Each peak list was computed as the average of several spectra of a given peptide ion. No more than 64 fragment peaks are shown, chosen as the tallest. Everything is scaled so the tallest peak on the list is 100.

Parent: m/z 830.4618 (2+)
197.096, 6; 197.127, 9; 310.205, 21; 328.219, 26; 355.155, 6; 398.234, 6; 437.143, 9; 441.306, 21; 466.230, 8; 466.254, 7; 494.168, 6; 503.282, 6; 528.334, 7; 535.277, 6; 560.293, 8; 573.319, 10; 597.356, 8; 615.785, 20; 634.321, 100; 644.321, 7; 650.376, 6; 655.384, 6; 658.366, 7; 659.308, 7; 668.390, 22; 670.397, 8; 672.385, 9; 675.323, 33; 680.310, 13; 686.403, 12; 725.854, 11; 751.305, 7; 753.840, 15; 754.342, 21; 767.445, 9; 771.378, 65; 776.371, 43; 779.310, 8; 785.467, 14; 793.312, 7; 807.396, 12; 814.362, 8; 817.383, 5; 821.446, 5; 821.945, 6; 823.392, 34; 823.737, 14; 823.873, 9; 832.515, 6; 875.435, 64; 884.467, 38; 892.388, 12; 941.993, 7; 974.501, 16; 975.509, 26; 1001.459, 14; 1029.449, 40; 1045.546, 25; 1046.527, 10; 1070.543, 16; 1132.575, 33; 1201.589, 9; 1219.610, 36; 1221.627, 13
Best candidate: LTLISSAVVTN[Deamidated]GQLDK
Estimated confidence: 0.99
Monoisotopic mass: 1658.9091 Da | Intensity explained: 40% | Bond coverage: 10 of 15
Marked peaks: y8 at 875.435; y7 at 776.371; y12 at 1219.610; y11 at 1132.575; y6 at 675.323; b3 at 328.219; y10 at 1045.546; b7-H2O at 668.390; b3-H2O at 310.205; b4 at 441.306; y9 at 974.501; b8 at 785.467; b7 at 686.403; b2-H2O at 197.127; y12-H2O at 1201.589; b8-H2O at 767.445; y5 at 560.293; b6-H2O at 597.356; b5 at 528.334; prec-NH3 2+ at 821.945; y4 at 503.282; prec-H2O 2+ at 821.446

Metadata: The origin of the sample is Zea mays. Fragment ions were generated by CID.